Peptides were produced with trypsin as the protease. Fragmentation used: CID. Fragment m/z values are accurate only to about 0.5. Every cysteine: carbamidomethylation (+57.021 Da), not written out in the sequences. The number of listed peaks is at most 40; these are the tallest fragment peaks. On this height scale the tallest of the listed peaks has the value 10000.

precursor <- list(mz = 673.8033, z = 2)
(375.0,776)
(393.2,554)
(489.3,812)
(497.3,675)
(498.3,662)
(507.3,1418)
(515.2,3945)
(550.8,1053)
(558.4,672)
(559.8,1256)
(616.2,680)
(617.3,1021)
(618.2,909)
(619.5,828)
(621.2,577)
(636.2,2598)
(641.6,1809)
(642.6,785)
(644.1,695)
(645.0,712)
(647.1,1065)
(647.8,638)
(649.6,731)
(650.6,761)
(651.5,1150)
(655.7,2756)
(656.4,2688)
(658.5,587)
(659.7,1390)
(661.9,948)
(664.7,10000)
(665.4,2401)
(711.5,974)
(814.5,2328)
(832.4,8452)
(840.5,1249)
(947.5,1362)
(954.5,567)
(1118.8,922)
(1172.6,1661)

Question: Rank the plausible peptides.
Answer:
1. IDGNDPVENW(+31.99)R (90%)

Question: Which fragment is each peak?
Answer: 393.2 [y2 +W(+31.99)R], 507.3 [y3 +N], 636.2 [y4 +E], 832.4 [y6 +PV], 947.5 [y7 +D], 559.8 [y9^2 +GN], 617.3 [y10^2 +D], 515.2 [b5], 711.5 [b7 +PV], 840.5 [b8 +E], 954.5 [b9 +N], 1172.6 [b10 +W(+31.99)], 489.3 [y3-H2O], 814.5 [y6-H2O], 497.3 [b5-H2O], 664.7 [p-H2O^2]